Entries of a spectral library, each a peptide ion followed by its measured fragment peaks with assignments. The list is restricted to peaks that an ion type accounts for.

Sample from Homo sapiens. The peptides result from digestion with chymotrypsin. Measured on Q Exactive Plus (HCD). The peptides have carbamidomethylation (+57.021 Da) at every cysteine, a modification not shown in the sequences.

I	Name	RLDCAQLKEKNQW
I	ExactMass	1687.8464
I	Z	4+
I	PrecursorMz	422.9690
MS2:
101.071/21 [imm Q]
133.043/41 [imm C(cam)]
159.092/42 [imm W]
205.097/24 [y(1)]
242.196/18 [a(2)]
270.192/57 [b(2)]
385.219/100 [b(3)]
528.289/24 [y(8)-H2O++]
528.779/46 [y(8)-NH3++]
545.249/62 [b(4)]
572.808/22 [y(9)++]
616.289/16 [b(5)]
832.434/14 [y(6)]
Chance of being right: 0.99